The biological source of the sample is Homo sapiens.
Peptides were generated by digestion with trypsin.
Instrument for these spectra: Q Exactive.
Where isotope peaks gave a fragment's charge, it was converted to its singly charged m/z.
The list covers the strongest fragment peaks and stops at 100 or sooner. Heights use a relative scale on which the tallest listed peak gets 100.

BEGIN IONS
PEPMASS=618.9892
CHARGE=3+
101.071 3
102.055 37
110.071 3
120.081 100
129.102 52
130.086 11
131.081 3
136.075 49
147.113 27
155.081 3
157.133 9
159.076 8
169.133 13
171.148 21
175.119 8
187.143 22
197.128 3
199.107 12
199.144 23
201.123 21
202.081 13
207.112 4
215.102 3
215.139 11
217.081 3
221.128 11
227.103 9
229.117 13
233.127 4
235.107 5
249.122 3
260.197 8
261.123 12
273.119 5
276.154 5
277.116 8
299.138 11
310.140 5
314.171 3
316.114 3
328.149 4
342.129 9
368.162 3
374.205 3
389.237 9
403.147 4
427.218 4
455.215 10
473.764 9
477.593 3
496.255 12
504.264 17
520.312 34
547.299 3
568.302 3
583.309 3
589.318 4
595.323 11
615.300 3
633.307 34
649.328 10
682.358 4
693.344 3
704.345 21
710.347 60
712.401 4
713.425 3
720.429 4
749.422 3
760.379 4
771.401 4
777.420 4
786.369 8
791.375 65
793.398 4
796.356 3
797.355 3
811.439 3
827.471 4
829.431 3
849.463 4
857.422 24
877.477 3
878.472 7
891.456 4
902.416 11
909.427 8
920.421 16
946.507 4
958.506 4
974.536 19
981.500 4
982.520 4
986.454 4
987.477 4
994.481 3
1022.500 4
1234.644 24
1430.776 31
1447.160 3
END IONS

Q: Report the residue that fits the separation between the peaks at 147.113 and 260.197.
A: Taking the difference yields 113.084, in agreement with leucine or isoleucine (L/I), residue mass 113.084.

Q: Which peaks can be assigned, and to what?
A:
- y1 +K, 147.113
- y2 +L, 260.197
- y4 +PY, 520.312
- y6 +TV, 720.429
- y7 +E, 849.463
- y8 +P, 946.507
- y8²⁺, 473.764
- b6, 796.356
- b7 +L, 909.427
- b7²⁺, 455.215
- y1-H2O, 129.102
- y1-NH3, 130.086
- a2, 299.138
- Imm-E, 102.055
- Imm-Y, 136.075

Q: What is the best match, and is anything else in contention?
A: YYKPEDLPETVPYLK
Certainty: firm

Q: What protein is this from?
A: RNA/RNP complex-1-interacting phosphatase (DUSP11, O75319), residues 99 to 113.

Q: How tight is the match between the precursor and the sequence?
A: The mass error is +0.4 ppm, as the calculated m/z is 618.9890.

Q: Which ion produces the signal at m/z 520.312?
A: The peak at m/z 520.312 comes from y4, that is, the last 4 residues (PYLK), charge 1+.